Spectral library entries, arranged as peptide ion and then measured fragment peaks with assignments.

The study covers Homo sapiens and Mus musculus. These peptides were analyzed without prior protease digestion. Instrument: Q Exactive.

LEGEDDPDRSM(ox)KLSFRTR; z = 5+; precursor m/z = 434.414
mass=1509.797, height=100 y(12) / mass=1445.792, height=99 y(12)-CH4SO / mass=1739.850, height=35 y(14) / mass=1675.848, height=33 y(14)-CH4SO / mass=1624.819, height=15 y(13) /
mass=215.139, height=11 a(2) / mass=1215.741, height=11 / mass=1118.685, height=9 / mass=1560.818, height=9 y(13)-CH4SO / mass=1412.745, height=8 y(11) /
mass=1348.745, height=8 y(11)-CH4SO / mass=159.077, height=7 int EG-CO / mass=1233.717, height=7 y(10)-CH4SO / mass=1297.718, height=6 y(10) / mass=141.066, height=5 /
mass=187.071, height=5 int EG / mass=1925.915, height=5 y(16) / mass=243.135, height=5 b(2) / mass=1427.769, height=5 / mass=1491.766, height=5 /
mass=832.710, height=5 / mass=102.051, height=5 / mass=1861.937, height=4 / mass=2036.939, height=4 y(17)-H2O / mass=169.061, height=3 int EG-H2O /
mass=1721.835, height=3 y(14)-H2O / mass=476.929, height=3 / mass=129.102, height=2 / mass=495.810, height=2 / mass=390.229, height=2 y(6)(2+) /
mass=504.271, height=2 / mass=130.050, height=2 / mass=210.950, height=2 / mass=111.117, height=2 / mass=415.863, height=2 /
mass=444.576, height=2 / mass=447.727, height=2 / mass=197.127, height=1 / mass=298.104, height=1 / mass=457.473, height=1 /
mass=175.119, height=1 y(1) / mass=287.984, height=1 / mass=596.302, height=1 / mass=489.494, height=1 / mass=302.099, height=1 int GED /
mass=539.313, height=1 / mass=157.097, height=1 / mass=110.071, height=1 / mass=562.307, height=1 y(4)-NH3 / mass=417.122, height=1 /
mass=442.979, height=1 / mass=649.350, height=1 / mass=666.359, height=1 / mass=617.958, height=1 / mass=333.689, height=1 y(5)(2+) /
mass=227.066, height=1
Match confidence: secure

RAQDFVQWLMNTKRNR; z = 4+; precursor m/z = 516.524
mass=1218.644, height=100 y(9) / mass=1346.701, height=79 y(10) / mass=1329.673, height=56 y(10)-NH3 / mass=618.296, height=53 b(5) / mass=471.228, height=50 b(4) /
mass=1031.442, height=40 / mass=1032.567, height=33 y(8) / mass=120.080, height=24 Imm-F / mass=717.362, height=21 b(6) / mass=919.482, height=19 y(7) /
mass=1328.693, height=18 y(10)-H2O / mass=1013.421, height=14 / mass=1201.626, height=13 y(9)-NH3 / mass=159.090, height=12 Imm-W / mass=689.369, height=10 a(6) /
mass=1445.769, height=10 y(11) / mass=918.359, height=10 / mass=1001.428, height=8 / mass=845.420, height=7 b(7) / mass=101.069, height=6 Imm-Q /
mass=239.093, height=6 / mass=590.299, height=5 a(5) / mass=902.450, height=5 y(7)-NH3 / mass=129.101, height=5 / mass=507.716, height=4 /
mass=656.832, height=4 / mass=499.272, height=4 / mass=713.271, height=3 / mass=656.340, height=3 / mass=175.118, height=3 y(1) /
mass=507.827, height=3 / mass=664.852, height=3 y(10)-H2O(2+) / mass=271.150, height=3 y(2)-H2O / mass=846.413, height=3 / mass=178.052, height=3 /
mass=148.059, height=3 / mass=272.176, height=3 / mass=356.200, height=2 b(3) / mass=265.162, height=2 / mass=771.414, height=2 y(6)-NH3 /
mass=600.819, height=2 y(9)-H2O(2+) / mass=130.065, height=2 / mass=377.143, height=2 / mass=499.202, height=2 / mass=451.173, height=2 /
mass=225.041, height=2 / mass=817.419, height=2 / mass=754.397, height=2 / mass=270.122, height=2 / mass=454.201, height=2 b(4)-NH3 /
mass=450.677, height=2 / mass=859.408, height=2 / mass=1015.541, height=2 y(8)-NH3 / mass=492.714, height=1 / mass=169.133, height=1 /
mass=309.652, height=1 b(5)(2+) / mass=287.147, height=1 / mass=395.226, height=1 / mass=228.132, height=1 int VQ / mass=386.211, height=1 y(6)-NH3(2+) /
mass=255.147, height=1 / mass=705.869, height=1 / mass=254.123, height=1 / mass=498.709, height=1
Match confidence: secure

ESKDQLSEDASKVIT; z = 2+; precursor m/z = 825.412
mass=1649.828, height=100 precursor / mass=1535.626, height=96 / mass=1553.635, height=76 / mass=1437.650, height=74 / mass=1417.689, height=56 b(13) /
mass=1454.655, height=45 / mass=1530.765, height=44 b(14) / mass=1551.622, height=44 / mass=1631.817, height=41 / mass=1399.684, height=39 b(13)-H2O /
mass=1517.615, height=39 / mass=727.327, height=34 / mass=1533.599, height=30 / mass=1512.754, height=17 b(14)-H2O / mass=1633.567, height=16 /
mass=1318.615, height=15 b(12) / mass=1294.534, height=15 / mass=129.102, height=14 / mass=1435.629, height=13 / mass=398.194, height=13 /
mass=1138.443, height=11 / mass=1320.516, height=10 / mass=1420.645, height=10 / mass=1502.771, height=10 y(14)-H2O / mass=1392.512, height=9 /
mass=1236.427, height=8 / mass=1308.598, height=7 / mass=949.475, height=6 y(9) / mass=1120.442, height=5 / mass=1219.562, height=5 /
mass=618.290, height=5 / mass=1032.451, height=5 b(9) / mass=1196.573, height=5 / mass=1237.578, height=5 / mass=209.103, height=5 /
mass=659.266, height=5 / mass=703.789, height=5 / mass=667.270, height=4 / mass=683.328, height=4 b(6)-H2O / mass=1051.475, height=4 /
mass=978.432, height=4 / mass=416.204, height=4 / mass=414.187, height=4 / mass=864.383, height=4 / mass=1190.533, height=4 b(11) /
mass=830.422, height=4 / mass=978.095, height=3 / mass=110.072, height=3 / mass=1167.462, height=3 / mass=281.134, height=3 /
mass=1040.471, height=3 / mass=216.134, height=3 / mass=1305.656, height=3 y(12) / mass=442.190, height=3 b(4)-H2O / mass=233.149, height=3 y(2) /
mass=818.314, height=3 / mass=1138.503, height=3 / mass=1062.563, height=3 y(10) / mass=213.159, height=3 / mass=611.782, height=3 /
mass=1300.612, height=3 b(12)-H2O / mass=1172.523, height=2 b(11)-H2O / mass=935.422, height=2 / mass=460.205, height=2 b(4)
Match confidence: secure

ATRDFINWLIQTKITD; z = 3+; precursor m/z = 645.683
mass=818.414, height=100 b(7) / mass=1004.490, height=85 b(8) / mass=159.091, height=72 Imm-W / mass=976.495, height=53 a(8) / mass=1117.581, height=51 b(9) /
mass=129.102, height=44 / mass=230.149, height=30 int TK / mass=705.374, height=26 y(6) / mass=584.375, height=22 / mass=577.318, height=22 y(5) /
mass=130.065, height=21 / mass=1089.577, height=20 a(9) / mass=235.090, height=18 y(2) / mass=987.467, height=18 b(8)-NH3 / mass=136.075, height=17 /
mass=688.356, height=16 y(6)-NH3 / mass=134.044, height=16 y(1) / mass=1072.540, height=16 / mass=120.080, height=16 Imm-F / mass=155.070, height=15 /
mass=676.373, height=15 a(6) / mass=704.368, height=15 b(6) / mass=988.499, height=14 / mass=959.468, height=12 / mass=476.267, height=12 y(4) /
mass=471.290, height=12 int IQTK / mass=454.266, height=11 / mass=679.385, height=10 / mass=566.364, height=10 / mass=1100.554, height=9 b(9)-NH3 /
mass=591.286, height=9 b(5) / mass=687.360, height=8 y(6)-H2O / mass=453.283, height=8 / mass=242.148, height=8 int IQ / mass=178.052, height=8 /
mass=1290.718, height=7 / mass=1230.639, height=7 b(10) / mass=851.480, height=7 / mass=110.071, height=7 / mass=425.212, height=6 /
mass=343.233, height=6 int TKI / mass=358.207, height=6 int QTK / mass=850.969, height=6 b(14)(2+) / mass=685.416, height=5 / mass=226.154, height=5 /
mass=217.081, height=5 y(2)-H2O / mass=215.138, height=5 int IT / mass=941.458, height=5 / mass=201.134, height=5 / mass=909.493, height=5 /
mass=341.182, height=5 / mass=875.427, height=5 / mass=199.180, height=4 / mass=444.217, height=4 b(4) / mass=343.194, height=4 int IQT /
mass=790.415, height=4 a(7) / mass=301.128, height=4 int NW / mass=273.134, height=4 int NW-CO / mass=141.054, height=4 / mass=272.174, height=4 /
mass=842.457, height=4 b(14)-NH3(2+) / mass=436.254, height=4 / mass=891.404, height=4 / mass=1202.657, height=4 a(10)
Match confidence: secure